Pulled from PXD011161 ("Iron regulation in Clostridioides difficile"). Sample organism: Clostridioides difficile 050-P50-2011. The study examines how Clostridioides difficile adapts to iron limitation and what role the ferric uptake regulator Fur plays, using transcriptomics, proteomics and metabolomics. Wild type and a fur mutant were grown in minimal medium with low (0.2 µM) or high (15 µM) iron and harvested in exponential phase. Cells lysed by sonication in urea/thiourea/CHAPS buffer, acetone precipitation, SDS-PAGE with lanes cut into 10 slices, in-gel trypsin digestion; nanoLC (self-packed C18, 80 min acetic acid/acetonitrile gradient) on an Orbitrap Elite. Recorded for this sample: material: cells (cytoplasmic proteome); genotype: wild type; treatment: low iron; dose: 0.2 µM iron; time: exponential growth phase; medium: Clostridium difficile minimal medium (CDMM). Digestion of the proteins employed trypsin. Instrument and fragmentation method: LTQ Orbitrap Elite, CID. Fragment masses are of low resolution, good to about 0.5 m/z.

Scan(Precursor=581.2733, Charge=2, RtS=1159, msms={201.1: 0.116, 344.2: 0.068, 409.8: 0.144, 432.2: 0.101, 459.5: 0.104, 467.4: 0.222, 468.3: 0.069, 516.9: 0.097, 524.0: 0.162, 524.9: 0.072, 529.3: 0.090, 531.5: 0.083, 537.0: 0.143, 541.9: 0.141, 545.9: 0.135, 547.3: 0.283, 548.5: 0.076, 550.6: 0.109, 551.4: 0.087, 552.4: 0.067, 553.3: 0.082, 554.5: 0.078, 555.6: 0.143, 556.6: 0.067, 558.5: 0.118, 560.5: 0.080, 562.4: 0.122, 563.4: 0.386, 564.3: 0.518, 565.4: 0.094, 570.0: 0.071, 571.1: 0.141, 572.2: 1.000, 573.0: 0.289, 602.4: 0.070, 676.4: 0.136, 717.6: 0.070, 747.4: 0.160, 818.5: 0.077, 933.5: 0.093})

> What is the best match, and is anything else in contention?
DIDAAEDREK
Probability correct: 99%
Competing matches: -

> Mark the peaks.
572.2	precursor-H2O++
547.3	y4
467.4	y8++
524.0	y9++
747.4	y6
409.8	y7++
676.4	y5
201.1	a2
432.2	y3
933.5	y8
529.3	y4-H2O
818.5	y7
548.5	y4 iso1
344.2	b3

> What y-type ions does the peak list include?
y3, y4, y5, y6, y7, y8 and y9.

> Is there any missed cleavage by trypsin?
Cleavage was missed after R8, for a total of 1.

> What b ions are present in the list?
b3.